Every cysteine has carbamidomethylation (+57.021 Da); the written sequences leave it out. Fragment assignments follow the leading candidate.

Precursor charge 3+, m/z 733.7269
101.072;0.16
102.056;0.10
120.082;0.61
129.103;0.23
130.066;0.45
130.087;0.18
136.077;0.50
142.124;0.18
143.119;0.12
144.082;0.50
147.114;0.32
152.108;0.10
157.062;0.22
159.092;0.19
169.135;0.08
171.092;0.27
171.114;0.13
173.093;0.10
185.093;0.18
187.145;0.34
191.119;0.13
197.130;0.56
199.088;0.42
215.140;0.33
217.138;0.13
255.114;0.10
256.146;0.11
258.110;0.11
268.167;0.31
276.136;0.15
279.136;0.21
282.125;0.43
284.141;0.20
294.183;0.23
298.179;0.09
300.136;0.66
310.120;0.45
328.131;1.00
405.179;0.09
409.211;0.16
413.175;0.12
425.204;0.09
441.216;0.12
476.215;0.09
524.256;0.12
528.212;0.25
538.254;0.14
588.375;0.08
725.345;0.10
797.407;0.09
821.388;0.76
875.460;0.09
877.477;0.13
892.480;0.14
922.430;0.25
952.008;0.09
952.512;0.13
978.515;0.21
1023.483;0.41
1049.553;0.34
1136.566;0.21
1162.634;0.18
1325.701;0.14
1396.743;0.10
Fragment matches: y1 at 147.114 | y5 at 588.375 | y9 at 978.515 | y10 at 1049.553 | y11 at 1162.634 | y12 at 1325.701 | y13 at 1396.743 | b2 at 215.140 | y1-H2O at 129.103 | y1-NH3 at 130.087 | y16-NH3++ at 875.460 | b2-H2O at 197.130 | b3-H2O at 268.167 | a2 at 187.145 | internal FQE at 405.179 | internal AFQE at 476.215 | imm Q at 101.072 | imm E at 102.056 | imm F at 120.082 | imm Y at 136.077
Peptide: LTAFQELAYLATSSDKEALK
Match confidence: fairly high
Molecular formula: C99H159N23O33
Precursor mass error: +5.4 ppm
Explained intensity: 33%
Bonds covered: 8 of 19
Taxon: Candida albicans
Order taken from the database: L1-T2, A3-L7, T12-D15, K16-L19

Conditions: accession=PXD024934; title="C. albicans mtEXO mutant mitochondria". The sample was prepared from Candida albicans. Experimental condition: material: isolated mitochondria; extract: FASP trypsin digest. Proteolysis: trypsin. Instrument: LTQ Orbitrap Elite; fragmentation: HCD.